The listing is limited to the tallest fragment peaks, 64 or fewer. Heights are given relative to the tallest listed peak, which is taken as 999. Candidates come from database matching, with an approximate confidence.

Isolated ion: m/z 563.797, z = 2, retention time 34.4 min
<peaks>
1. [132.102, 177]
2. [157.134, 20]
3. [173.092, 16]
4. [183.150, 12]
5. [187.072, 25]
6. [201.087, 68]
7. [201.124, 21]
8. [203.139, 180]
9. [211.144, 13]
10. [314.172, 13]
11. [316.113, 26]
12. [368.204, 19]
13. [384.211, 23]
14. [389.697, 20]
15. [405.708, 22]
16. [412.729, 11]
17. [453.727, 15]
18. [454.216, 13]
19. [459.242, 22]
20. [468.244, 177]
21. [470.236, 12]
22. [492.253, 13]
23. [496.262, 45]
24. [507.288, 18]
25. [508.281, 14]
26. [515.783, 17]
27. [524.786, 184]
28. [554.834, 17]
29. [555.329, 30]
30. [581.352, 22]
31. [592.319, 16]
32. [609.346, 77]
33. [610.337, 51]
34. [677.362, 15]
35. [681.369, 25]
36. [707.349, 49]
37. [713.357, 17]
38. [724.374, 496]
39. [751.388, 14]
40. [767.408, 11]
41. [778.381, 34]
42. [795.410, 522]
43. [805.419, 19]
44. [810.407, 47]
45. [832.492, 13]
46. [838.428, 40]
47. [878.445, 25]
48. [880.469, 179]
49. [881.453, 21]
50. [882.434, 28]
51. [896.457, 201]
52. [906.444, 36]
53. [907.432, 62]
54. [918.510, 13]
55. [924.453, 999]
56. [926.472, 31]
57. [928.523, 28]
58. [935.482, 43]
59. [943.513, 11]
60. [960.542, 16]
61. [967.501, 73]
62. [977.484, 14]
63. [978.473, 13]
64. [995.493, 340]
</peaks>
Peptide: NPRQLDAEAL, 99%
Modifications: none
Formula: C47H79N15O17
Explained intensity: 74%
Bonds covered: 7 of 9
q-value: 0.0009
Taxon: Homo sapiens
Residues whose order the peaks leave open: N1-R3
Ions assigned:
y1 132.10
internal AE-CO 173.09
internal DA 187.07
internal AE 201.09
y2 203.14
y3-H2O 314.17
internal DAE 316.11
b3 368.20
b7-NH3++ 389.70
b8-H2O++ 453.73
b8-NH3++ 454.22
b4 496.26
a5 581.35
b5-NH3 592.32
b5 609.35
internal PRQLDA 681.37
b6-NH3 707.35
b6 724.37
b7-NH3 778.38
b7 795.41
a8 896.46
b8-H2O 906.44
b8-NH3 907.43
b8 924.45
a9 967.50
b9-H2O 977.48
b9-NH3 978.47
b9 995.49

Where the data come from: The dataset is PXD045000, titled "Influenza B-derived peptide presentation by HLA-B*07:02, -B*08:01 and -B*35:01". Sample source (organism): Homo sapiens. Conditions of this sample: strain: C1R.B*07:02; material: B-lymphoblastoid cells; genotype: transfected with HLA-B*07:02; treatment: uninfected; extract: HLA class I peptides immunopurified with W6/32 antibody; fraction: pool 4. Measurement was carried out with no protease digestion. The experiment used Q Exactive as its mass spectrometer.